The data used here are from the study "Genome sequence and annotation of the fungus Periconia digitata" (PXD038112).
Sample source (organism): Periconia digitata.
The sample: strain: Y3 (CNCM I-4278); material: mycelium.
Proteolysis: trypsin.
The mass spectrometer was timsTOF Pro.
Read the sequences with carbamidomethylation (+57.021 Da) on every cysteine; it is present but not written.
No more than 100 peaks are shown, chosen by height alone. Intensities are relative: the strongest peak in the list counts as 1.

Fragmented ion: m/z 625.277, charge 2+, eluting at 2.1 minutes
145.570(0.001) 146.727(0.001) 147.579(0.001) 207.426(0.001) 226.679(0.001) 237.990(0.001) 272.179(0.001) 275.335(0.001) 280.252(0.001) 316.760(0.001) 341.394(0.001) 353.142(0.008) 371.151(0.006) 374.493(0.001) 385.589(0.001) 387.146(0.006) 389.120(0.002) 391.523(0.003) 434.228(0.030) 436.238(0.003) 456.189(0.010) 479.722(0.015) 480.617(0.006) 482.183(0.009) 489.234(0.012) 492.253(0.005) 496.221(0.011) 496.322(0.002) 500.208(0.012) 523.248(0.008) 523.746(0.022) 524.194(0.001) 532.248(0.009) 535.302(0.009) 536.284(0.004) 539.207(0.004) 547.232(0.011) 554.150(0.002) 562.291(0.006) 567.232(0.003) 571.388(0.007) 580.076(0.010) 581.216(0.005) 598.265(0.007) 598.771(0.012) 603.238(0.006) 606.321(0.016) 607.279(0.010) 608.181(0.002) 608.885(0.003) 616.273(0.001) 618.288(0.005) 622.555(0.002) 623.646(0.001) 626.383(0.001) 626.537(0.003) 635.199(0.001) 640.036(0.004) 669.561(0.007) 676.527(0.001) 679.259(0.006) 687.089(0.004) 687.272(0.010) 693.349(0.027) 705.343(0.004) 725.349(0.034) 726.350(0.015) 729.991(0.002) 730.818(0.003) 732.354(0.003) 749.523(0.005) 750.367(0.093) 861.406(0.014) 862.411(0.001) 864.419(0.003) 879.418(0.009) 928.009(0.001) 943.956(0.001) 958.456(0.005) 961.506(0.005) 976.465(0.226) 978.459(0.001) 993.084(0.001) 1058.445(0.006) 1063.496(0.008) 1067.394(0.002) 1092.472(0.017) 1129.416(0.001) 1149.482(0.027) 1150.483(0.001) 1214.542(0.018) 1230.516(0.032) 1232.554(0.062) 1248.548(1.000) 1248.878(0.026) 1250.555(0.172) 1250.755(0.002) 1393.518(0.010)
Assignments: 976.465 [y10]; 750.367 [y8]; 434.228 [y4]; 693.349 [y7]; 523.746 [y11-NH3(2+)]; 606.321 [y6]; 479.722 [y10-H2O(2+)]; 861.406 [y9-H2O]; 500.208 [b5]; 482.183 [b5-H2O]; 879.418 [y9]; 532.248 [y11(2+)]; 1063.496 [y11]; 523.248 [y11-H2O(2+)]; 353.142 [b4-H2O]; 371.151 [b4]; 958.456 [y10-H2O]; 539.207 [b6-H2O]; 732.354 [y8-H2O]; 616.273 [precursor-H2O(2+)]; 862.411 [y9-H2O isotope]
Sequences that fit:
  EGSPEGSATTTGR - high
Modifications: none
Bonds covered: 7 of 12
Protein: DUF1279 domain-containing protein (PDIGIT_LOCUS11311, A0A9W4ULI9)
Residues the ladder does not order: E1-G2, A8-T9, T10-R13